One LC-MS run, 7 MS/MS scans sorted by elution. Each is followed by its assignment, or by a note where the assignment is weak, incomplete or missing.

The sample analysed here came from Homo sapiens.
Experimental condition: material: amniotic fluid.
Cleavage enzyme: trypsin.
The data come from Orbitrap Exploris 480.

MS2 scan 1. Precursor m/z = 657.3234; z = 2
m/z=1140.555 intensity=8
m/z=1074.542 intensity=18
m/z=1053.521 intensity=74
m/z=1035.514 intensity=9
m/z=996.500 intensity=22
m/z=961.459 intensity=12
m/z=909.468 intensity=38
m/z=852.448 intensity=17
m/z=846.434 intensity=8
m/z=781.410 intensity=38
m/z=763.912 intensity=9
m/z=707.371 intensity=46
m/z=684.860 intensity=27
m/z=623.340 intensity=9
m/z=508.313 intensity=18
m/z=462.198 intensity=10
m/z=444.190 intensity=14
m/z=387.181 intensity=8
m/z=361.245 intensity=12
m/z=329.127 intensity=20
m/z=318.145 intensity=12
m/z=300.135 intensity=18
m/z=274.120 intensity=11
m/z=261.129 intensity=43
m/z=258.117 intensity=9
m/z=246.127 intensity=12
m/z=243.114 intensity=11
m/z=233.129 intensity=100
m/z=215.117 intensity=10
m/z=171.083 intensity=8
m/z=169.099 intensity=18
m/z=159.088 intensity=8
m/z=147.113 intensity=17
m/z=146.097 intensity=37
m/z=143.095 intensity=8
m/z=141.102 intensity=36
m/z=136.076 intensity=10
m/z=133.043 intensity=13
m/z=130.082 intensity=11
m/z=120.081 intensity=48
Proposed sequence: [Delta:H(2)C(2)]-FSGSGAGTDFTLK (prob. 80%)
Peaks accounted for:
m/z=1140.555 intensity=8 assignment=y12
m/z=1074.542 intensity=18 assignment=?
m/z=1053.521 intensity=74 assignment=y11
m/z=1035.514 intensity=9 assignment=y11-H2O
m/z=996.500 intensity=22 assignment=y10
m/z=961.459 intensity=12 assignment=?
m/z=909.468 intensity=38 assignment=y9
m/z=852.448 intensity=17 assignment=y8
m/z=846.434 intensity=8 assignment=?
m/z=781.410 intensity=38 assignment=y7
m/z=763.912 intensity=9 assignment=?
m/z=707.371 intensity=46 assignment=?
m/z=684.860 intensity=27 assignment=?
m/z=623.340 intensity=9 assignment=y5
m/z=508.313 intensity=18 assignment=y4
m/z=462.198 intensity=10 assignment=b5
m/z=444.190 intensity=14 assignment=b5-H2O
m/z=387.181 intensity=8 assignment=?
m/z=361.245 intensity=12 assignment=y3
m/z=329.127 intensity=20 assignment=?
m/z=318.145 intensity=12 assignment=b3
m/z=300.135 intensity=18 assignment=b3-H2O
m/z=274.120 intensity=11 assignment=?
m/z=261.129 intensity=43 assignment=?
m/z=258.117 intensity=9 assignment=?
m/z=246.127 intensity=12 assignment=?
m/z=243.114 intensity=11 assignment=b2-H2O
m/z=233.129 intensity=100 assignment=a2
m/z=215.117 intensity=10 assignment=?
m/z=171.083 intensity=8 assignment=?
m/z=169.099 intensity=18 assignment=?
m/z=159.088 intensity=8 assignment=?
m/z=147.113 intensity=17 assignment=y1
m/z=146.097 intensity=37 assignment=a1
m/z=143.095 intensity=8 assignment=?
m/z=141.102 intensity=36 assignment=?
m/z=136.076 intensity=10 assignment=?
m/z=133.043 intensity=13 assignment=?
m/z=130.082 intensity=11 assignment=?
m/z=120.081 intensity=48 assignment=imm. F

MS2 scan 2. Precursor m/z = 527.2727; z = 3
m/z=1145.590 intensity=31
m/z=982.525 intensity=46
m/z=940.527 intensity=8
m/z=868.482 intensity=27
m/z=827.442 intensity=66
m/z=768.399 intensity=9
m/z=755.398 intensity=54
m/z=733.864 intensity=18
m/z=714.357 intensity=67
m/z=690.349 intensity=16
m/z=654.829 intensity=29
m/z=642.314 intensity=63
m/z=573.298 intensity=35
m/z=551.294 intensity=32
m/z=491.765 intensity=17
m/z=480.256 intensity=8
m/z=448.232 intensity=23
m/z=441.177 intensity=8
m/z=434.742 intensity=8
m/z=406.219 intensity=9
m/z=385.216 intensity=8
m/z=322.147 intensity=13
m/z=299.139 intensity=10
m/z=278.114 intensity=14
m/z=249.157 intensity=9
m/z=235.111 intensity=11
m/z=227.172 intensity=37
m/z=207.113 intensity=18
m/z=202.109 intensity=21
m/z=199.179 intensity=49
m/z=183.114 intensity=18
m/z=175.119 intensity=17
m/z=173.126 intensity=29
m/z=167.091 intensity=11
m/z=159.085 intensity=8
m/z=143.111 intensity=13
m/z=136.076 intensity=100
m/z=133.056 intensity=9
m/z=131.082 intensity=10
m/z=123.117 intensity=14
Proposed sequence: LSAYYNLLH[Carbamidomethyl]C[Carbamidomethyl]LR (prob. 90%)
Peaks accounted for:
m/z=1145.590 intensity=31 assignment=y8
m/z=982.525 intensity=46 assignment=y7
m/z=940.527 intensity=8 assignment=?
m/z=868.482 intensity=27 assignment=y6
m/z=827.442 intensity=66 assignment=?
m/z=768.399 intensity=9 assignment=?
m/z=755.398 intensity=54 assignment=y5
m/z=733.864 intensity=18 assignment=y11^2+
m/z=714.357 intensity=67 assignment=?
m/z=690.349 intensity=16 assignment=y10^2+
m/z=654.829 intensity=29 assignment=y9^2+
m/z=642.314 intensity=63 assignment=y4
m/z=573.298 intensity=35 assignment=y8^2+
m/z=551.294 intensity=32 assignment=?
m/z=491.765 intensity=17 assignment=y7^2+
m/z=480.256 intensity=8 assignment=?
m/z=448.232 intensity=23 assignment=y3
m/z=441.177 intensity=8 assignment=int. YYN
m/z=434.742 intensity=8 assignment=y6^2+
m/z=406.219 intensity=9 assignment=?
m/z=385.216 intensity=8 assignment=?
m/z=322.147 intensity=13 assignment=?
m/z=299.139 intensity=10 assignment=?
m/z=278.114 intensity=14 assignment=int. YN
m/z=249.157 intensity=9 assignment=?
m/z=235.111 intensity=11 assignment=?
m/z=227.172 intensity=37 assignment=?
m/z=207.113 intensity=18 assignment=?
m/z=202.109 intensity=21 assignment=?
m/z=199.179 intensity=49 assignment=?
m/z=183.114 intensity=18 assignment=b2-H2O
m/z=175.119 intensity=17 assignment=y1
m/z=173.126 intensity=29 assignment=a2
m/z=167.091 intensity=11 assignment=?
m/z=159.085 intensity=8 assignment=?
m/z=143.111 intensity=13 assignment=?
m/z=136.076 intensity=100 assignment=imm. Y
m/z=133.056 intensity=9 assignment=?
m/z=131.082 intensity=10 assignment=?
m/z=123.117 intensity=14 assignment=?

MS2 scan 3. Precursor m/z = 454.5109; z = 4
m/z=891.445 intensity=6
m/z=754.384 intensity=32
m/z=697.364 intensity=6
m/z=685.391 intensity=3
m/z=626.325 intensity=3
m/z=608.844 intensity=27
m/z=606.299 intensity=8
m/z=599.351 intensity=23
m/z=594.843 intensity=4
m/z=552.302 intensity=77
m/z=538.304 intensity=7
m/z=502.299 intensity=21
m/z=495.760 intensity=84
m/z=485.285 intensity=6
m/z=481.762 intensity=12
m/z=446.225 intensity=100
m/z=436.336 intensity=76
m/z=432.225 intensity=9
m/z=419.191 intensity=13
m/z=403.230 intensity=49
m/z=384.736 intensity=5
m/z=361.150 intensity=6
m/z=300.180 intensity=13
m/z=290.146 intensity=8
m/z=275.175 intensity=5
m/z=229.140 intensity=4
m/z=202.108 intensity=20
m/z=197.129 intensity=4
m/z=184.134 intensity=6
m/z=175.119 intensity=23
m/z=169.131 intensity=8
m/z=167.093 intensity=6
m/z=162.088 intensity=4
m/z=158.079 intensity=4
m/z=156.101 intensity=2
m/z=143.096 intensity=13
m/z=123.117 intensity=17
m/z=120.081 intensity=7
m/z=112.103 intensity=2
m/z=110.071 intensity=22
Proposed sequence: [Carbamidomethyl]-RPDSLQHVLLPVLDR (prob. 40%) or RPD[Carbamidomethyl]SLQHVLLPVLDR (prob. 20%) or RPDSLQH[Carbamidomethyl]VLLPVLDR (prob. 5%)
Positional isomers that this scan does not fully resolve.
Peaks accounted for (best match):
m/z=891.445 intensity=6 assignment=b7
m/z=754.384 intensity=32 assignment=b6
m/z=697.364 intensity=6 assignment=?
m/z=685.391 intensity=3 assignment=?
m/z=626.325 intensity=3 assignment=b5
m/z=608.844 intensity=27 assignment=b10^2+
m/z=606.299 intensity=8 assignment=?
m/z=599.351 intensity=23 assignment=y5
m/z=594.843 intensity=4 assignment=?
m/z=552.302 intensity=77 assignment=b9^2+
m/z=538.304 intensity=7 assignment=?
m/z=502.299 intensity=21 assignment=y4
m/z=495.760 intensity=84 assignment=b8^2+
m/z=485.285 intensity=6 assignment=?
m/z=481.762 intensity=12 assignment=?
m/z=446.225 intensity=100 assignment=b7^2+
m/z=436.336 intensity=76 assignment=?
m/z=432.225 intensity=9 assignment=?
m/z=419.191 intensity=13 assignment=?
m/z=403.230 intensity=49 assignment=y3
m/z=384.736 intensity=5 assignment=?
m/z=361.150 intensity=6 assignment=?
m/z=300.180 intensity=13 assignment=y5^2+
m/z=290.146 intensity=8 assignment=y2
m/z=275.175 intensity=5 assignment=?
m/z=229.140 intensity=4 assignment=?
m/z=202.108 intensity=20 assignment=?
m/z=197.129 intensity=4 assignment=int. PV
m/z=184.134 intensity=6 assignment=?
m/z=175.119 intensity=23 assignment=y1
m/z=169.131 intensity=8 assignment=?
m/z=167.093 intensity=6 assignment=?
m/z=162.088 intensity=4 assignment=?
m/z=158.079 intensity=4 assignment=?
m/z=156.101 intensity=2 assignment=?
m/z=143.096 intensity=13 assignment=?
m/z=123.117 intensity=17 assignment=?
m/z=120.081 intensity=7 assignment=?
m/z=112.103 intensity=2 assignment=?
m/z=110.071 intensity=22 assignment=imm. H

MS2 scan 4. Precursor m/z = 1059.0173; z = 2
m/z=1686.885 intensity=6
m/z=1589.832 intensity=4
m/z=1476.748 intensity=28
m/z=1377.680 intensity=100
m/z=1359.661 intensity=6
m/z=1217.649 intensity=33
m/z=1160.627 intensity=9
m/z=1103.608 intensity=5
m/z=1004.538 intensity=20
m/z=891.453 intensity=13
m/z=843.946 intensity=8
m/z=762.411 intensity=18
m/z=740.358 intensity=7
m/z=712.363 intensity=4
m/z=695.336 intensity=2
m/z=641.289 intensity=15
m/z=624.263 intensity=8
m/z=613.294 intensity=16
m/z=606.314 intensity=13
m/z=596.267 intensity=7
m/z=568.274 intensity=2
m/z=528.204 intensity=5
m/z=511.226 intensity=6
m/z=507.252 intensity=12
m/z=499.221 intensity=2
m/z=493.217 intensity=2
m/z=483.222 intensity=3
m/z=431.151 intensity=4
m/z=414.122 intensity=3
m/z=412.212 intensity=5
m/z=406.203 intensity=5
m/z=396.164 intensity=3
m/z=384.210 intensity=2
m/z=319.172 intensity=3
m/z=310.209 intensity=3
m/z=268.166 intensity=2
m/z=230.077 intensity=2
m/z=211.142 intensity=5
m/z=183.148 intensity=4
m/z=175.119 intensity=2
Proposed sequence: [Carbamidomethyl]-GDSGGPLVC[Carbamidomethyl]GGVLEGVVTSGSR (prob. 40%) or GD[Carbamidomethyl]SGGPLVC[Carbamidomethyl]GGVLEGVVTSGSR (prob. 30%)
Positional isomers that this scan does not fully resolve.
Peaks accounted for (best match):
m/z=1686.885 intensity=6 assignment=y17
m/z=1589.832 intensity=4 assignment=y16
m/z=1476.748 intensity=28 assignment=y15
m/z=1377.680 intensity=100 assignment=y14
m/z=1359.661 intensity=6 assignment=y14-H2O
m/z=1217.649 intensity=33 assignment=y13
m/z=1160.627 intensity=9 assignment=y12
m/z=1103.608 intensity=5 assignment=y11
m/z=1004.538 intensity=20 assignment=y10
m/z=891.453 intensity=13 assignment=y9
m/z=843.946 intensity=8 assignment=y17^2+
m/z=762.411 intensity=18 assignment=y8
m/z=740.358 intensity=7 assignment=b8
m/z=712.363 intensity=4 assignment=a8
m/z=695.336 intensity=2 assignment=?
m/z=641.289 intensity=15 assignment=b7
m/z=624.263 intensity=8 assignment=?
m/z=613.294 intensity=16 assignment=a7
m/z=606.314 intensity=13 assignment=?
m/z=596.267 intensity=7 assignment=?
m/z=568.274 intensity=2 assignment=?
m/z=528.204 intensity=5 assignment=b6
m/z=511.226 intensity=6 assignment=?
m/z=507.252 intensity=12 assignment=y5
m/z=499.221 intensity=2 assignment=?
m/z=493.217 intensity=2 assignment=?
m/z=483.222 intensity=3 assignment=?
m/z=431.151 intensity=4 assignment=b5
m/z=414.122 intensity=3 assignment=?
m/z=412.212 intensity=5 assignment=?
m/z=406.203 intensity=5 assignment=y4
m/z=396.164 intensity=3 assignment=?
m/z=384.210 intensity=2 assignment=?
m/z=319.172 intensity=3 assignment=y3
m/z=310.209 intensity=3 assignment=?
m/z=268.166 intensity=2 assignment=int. GPL
m/z=230.077 intensity=2 assignment=b2
m/z=211.142 intensity=5 assignment=?
m/z=183.148 intensity=4 assignment=?
m/z=175.119 intensity=2 assignment=y1

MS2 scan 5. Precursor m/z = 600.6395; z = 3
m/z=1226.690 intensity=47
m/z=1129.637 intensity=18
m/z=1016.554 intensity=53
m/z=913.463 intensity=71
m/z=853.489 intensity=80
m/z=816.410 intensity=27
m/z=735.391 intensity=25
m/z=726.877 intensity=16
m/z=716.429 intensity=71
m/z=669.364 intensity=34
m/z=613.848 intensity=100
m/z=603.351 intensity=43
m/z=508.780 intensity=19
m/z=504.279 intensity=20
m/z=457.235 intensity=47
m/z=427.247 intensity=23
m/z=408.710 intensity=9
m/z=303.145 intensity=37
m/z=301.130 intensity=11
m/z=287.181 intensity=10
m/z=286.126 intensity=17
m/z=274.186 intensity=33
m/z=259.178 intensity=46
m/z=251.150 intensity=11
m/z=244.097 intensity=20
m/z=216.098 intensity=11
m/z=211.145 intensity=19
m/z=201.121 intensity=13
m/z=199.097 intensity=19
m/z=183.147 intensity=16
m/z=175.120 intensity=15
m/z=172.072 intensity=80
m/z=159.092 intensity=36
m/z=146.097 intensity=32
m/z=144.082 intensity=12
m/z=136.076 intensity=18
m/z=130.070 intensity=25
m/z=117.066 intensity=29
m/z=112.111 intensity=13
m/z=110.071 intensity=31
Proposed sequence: [Carbamidomethyl]-SWNEPLYHLVTEVR (prob. 70%)
Peaks accounted for:
m/z=1226.690 intensity=47 assignment=y10
m/z=1129.637 intensity=18 assignment=y9
m/z=1016.554 intensity=53 assignment=y8
m/z=913.463 intensity=71 assignment=?
m/z=853.489 intensity=80 assignment=y7
m/z=816.410 intensity=27 assignment=?
m/z=735.391 intensity=25 assignment=y12^2+
m/z=726.877 intensity=16 assignment=y12-NH3^2+
m/z=716.429 intensity=71 assignment=y6
m/z=669.364 intensity=34 assignment=y11-H2O^2+
m/z=613.848 intensity=100 assignment=y10^2+
m/z=603.351 intensity=43 assignment=y5
m/z=508.780 intensity=19 assignment=y8^2+
m/z=504.279 intensity=20 assignment=y4
m/z=457.235 intensity=47 assignment=?
m/z=427.247 intensity=23 assignment=y7^2+
m/z=408.710 intensity=9 assignment=?
m/z=303.145 intensity=37 assignment=a2
m/z=301.130 intensity=11 assignment=int. WN
m/z=287.181 intensity=10 assignment=?
m/z=286.126 intensity=17 assignment=?
m/z=274.186 intensity=33 assignment=y2
m/z=259.178 intensity=46 assignment=?
m/z=251.150 intensity=11 assignment=int. HL
m/z=244.097 intensity=20 assignment=?
m/z=216.098 intensity=11 assignment=?
m/z=211.145 intensity=19 assignment=int. PL
m/z=201.121 intensity=13 assignment=?
m/z=199.097 intensity=19 assignment=?
m/z=183.147 intensity=16 assignment=?
m/z=175.120 intensity=15 assignment=y1
m/z=172.072 intensity=80 assignment=?
m/z=159.092 intensity=36 assignment=imm. W
m/z=146.097 intensity=32 assignment=?
m/z=144.082 intensity=12 assignment=?
m/z=136.076 intensity=18 assignment=imm. Y
m/z=130.070 intensity=25 assignment=?
m/z=117.066 intensity=29 assignment=a1
m/z=112.111 intensity=13 assignment=?
m/z=110.071 intensity=31 assignment=imm. H

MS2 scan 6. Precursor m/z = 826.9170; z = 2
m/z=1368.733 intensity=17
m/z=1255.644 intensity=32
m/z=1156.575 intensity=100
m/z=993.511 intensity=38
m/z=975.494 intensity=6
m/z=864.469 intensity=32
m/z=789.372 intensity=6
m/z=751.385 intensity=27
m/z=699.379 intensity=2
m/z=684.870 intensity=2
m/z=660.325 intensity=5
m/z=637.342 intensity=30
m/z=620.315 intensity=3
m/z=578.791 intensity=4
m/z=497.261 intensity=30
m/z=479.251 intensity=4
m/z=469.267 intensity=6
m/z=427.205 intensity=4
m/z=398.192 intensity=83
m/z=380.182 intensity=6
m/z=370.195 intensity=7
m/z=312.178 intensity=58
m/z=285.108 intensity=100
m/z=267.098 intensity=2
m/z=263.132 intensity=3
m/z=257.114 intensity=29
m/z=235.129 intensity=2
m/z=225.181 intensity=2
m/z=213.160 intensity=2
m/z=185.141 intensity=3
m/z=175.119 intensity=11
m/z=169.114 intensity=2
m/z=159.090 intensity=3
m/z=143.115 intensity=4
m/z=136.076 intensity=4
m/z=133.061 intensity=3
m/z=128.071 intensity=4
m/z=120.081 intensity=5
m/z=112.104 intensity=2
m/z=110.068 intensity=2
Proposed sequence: [Delta:H(2)C(2)]-EELVYELNPLDHR (prob. 85%)
Peaks accounted for:
m/z=1368.733 intensity=17 assignment=y11
m/z=1255.644 intensity=32 assignment=y10
m/z=1156.575 intensity=100 assignment=y9
m/z=993.511 intensity=38 assignment=y8
m/z=975.494 intensity=6 assignment=y8-H2O
m/z=864.469 intensity=32 assignment=y7
m/z=789.372 intensity=6 assignment=b6
m/z=751.385 intensity=27 assignment=y6
m/z=699.379 intensity=2 assignment=?
m/z=684.870 intensity=2 assignment=y11^2+
m/z=660.325 intensity=5 assignment=b5
m/z=637.342 intensity=30 assignment=y5
m/z=620.315 intensity=3 assignment=y5-NH3
m/z=578.791 intensity=4 assignment=y9^2+
m/z=497.261 intensity=30 assignment=b4
m/z=479.251 intensity=4 assignment=b4-H2O
m/z=469.267 intensity=6 assignment=a4
m/z=427.205 intensity=4 assignment=y3
m/z=398.192 intensity=83 assignment=b3
m/z=380.182 intensity=6 assignment=b3-H2O
m/z=370.195 intensity=7 assignment=a3
m/z=312.178 intensity=58 assignment=y2
m/z=285.108 intensity=100 assignment=b2
m/z=267.098 intensity=2 assignment=b2-H2O
m/z=263.132 intensity=3 assignment=?
m/z=257.114 intensity=29 assignment=a2
m/z=235.129 intensity=2 assignment=?
m/z=225.181 intensity=2 assignment=?
m/z=213.160 intensity=2 assignment=int. LV
m/z=185.141 intensity=3 assignment=?
m/z=175.119 intensity=11 assignment=y1
m/z=169.114 intensity=2 assignment=?
m/z=159.090 intensity=3 assignment=?
m/z=143.115 intensity=4 assignment=?
m/z=136.076 intensity=4 assignment=imm. Y
m/z=133.061 intensity=3 assignment=?
m/z=128.071 intensity=4 assignment=a1
m/z=120.081 intensity=5 assignment=?
m/z=112.104 intensity=2 assignment=?
m/z=110.068 intensity=2 assignment=?

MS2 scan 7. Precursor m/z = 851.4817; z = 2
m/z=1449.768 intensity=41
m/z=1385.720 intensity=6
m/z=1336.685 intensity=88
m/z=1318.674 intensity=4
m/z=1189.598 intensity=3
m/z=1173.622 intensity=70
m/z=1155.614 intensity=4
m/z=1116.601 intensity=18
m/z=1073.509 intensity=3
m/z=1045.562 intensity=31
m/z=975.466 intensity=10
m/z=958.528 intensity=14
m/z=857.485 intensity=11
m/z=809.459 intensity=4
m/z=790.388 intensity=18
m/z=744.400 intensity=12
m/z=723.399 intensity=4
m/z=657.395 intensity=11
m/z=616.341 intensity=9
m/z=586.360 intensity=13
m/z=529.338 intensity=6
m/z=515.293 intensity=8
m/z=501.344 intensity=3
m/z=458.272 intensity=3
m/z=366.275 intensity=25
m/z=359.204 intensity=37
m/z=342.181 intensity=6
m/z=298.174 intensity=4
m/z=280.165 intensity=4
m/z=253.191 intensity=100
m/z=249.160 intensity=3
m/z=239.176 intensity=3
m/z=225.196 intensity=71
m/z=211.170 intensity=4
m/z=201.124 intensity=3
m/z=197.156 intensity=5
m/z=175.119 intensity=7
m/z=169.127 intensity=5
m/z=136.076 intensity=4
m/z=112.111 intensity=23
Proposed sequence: [Delta:H(2)C(2)]-LLIYAASTLQSGVPSR (prob. 35%)
Peaks accounted for:
m/z=1449.768 intensity=41 assignment=y14
m/z=1385.720 intensity=6 assignment=?
m/z=1336.685 intensity=88 assignment=y13
m/z=1318.674 intensity=4 assignment=y13-H2O
m/z=1189.598 intensity=3 assignment=?
m/z=1173.622 intensity=70 assignment=y12
m/z=1155.614 intensity=4 assignment=y12-H2O
m/z=1116.601 intensity=18 assignment=?
m/z=1073.509 intensity=3 assignment=?
m/z=1045.562 intensity=31 assignment=?
m/z=975.466 intensity=10 assignment=?
m/z=958.528 intensity=14 assignment=?
m/z=857.485 intensity=11 assignment=?
m/z=809.459 intensity=4 assignment=?
m/z=790.388 intensity=18 assignment=?
m/z=744.400 intensity=12 assignment=?
m/z=723.399 intensity=4 assignment=?
m/z=657.395 intensity=11 assignment=?
m/z=616.341 intensity=9 assignment=?
m/z=586.360 intensity=13 assignment=?
m/z=529.338 intensity=6 assignment=b4
m/z=515.293 intensity=8 assignment=y5
m/z=501.344 intensity=3 assignment=a4
m/z=458.272 intensity=3 assignment=y4
m/z=366.275 intensity=25 assignment=b3
m/z=359.204 intensity=37 assignment=y3
m/z=342.181 intensity=6 assignment=?
m/z=298.174 intensity=4 assignment=?
m/z=280.165 intensity=4 assignment=?
m/z=253.191 intensity=100 assignment=b2
m/z=249.160 intensity=3 assignment=?
m/z=239.176 intensity=3 assignment=?
m/z=225.196 intensity=71 assignment=a2
m/z=211.170 intensity=4 assignment=?
m/z=201.124 intensity=3 assignment=?
m/z=197.156 intensity=5 assignment=?
m/z=175.119 intensity=7 assignment=y1
m/z=169.127 intensity=5 assignment=?
m/z=136.076 intensity=4 assignment=imm. Y
m/z=112.111 intensity=23 assignment=a1